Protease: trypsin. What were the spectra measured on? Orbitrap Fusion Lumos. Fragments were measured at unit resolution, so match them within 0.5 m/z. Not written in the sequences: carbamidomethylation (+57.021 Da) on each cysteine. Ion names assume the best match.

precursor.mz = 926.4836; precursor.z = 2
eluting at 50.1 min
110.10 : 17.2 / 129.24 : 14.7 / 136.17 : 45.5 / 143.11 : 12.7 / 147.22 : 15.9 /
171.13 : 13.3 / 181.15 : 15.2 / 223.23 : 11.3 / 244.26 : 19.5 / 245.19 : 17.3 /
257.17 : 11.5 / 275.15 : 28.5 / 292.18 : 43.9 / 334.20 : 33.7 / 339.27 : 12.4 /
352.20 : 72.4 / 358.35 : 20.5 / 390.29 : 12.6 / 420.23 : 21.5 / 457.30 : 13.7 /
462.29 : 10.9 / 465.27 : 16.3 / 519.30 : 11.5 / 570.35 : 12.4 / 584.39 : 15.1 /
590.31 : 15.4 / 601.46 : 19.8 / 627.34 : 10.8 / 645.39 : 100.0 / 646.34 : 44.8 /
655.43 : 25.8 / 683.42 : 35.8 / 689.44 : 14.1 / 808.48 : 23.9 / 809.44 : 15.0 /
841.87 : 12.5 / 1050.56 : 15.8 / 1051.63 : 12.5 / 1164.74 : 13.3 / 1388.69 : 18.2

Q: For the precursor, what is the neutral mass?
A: Neutral mass = 2 × (m/z − 1.00728) = 1850.953 Da.

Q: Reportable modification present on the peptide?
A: No modifications to list.

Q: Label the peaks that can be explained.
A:
- 147.22: y1 +K
- 275.15: y3 +GA
- 390.29: y4 +D
- 645.39: y7 +PGT
- 808.48: y8 +Y
- 1050.56: y10 +NK
- 171.13: b2 +AV
- 334.20: b3 +Y
- 462.29: b4 +Q
- 590.31: b5 +Q
- 689.44: b6 +V
- 129.24: y1-18
- 257.17: y3-18
- 627.34: y7-18
- 143.11: a2
- 136.17: immonium Y
- 646.34: y7 13C
- 809.44: y8 13C
- 1051.63: y10 13C

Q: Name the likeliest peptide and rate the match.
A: AVYQQVINKYPGTDGAK
Confidence: 99%

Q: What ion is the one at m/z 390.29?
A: Peak at m/z 390.29, assigned y4: the last 4 residues (DGAK), charge 1+.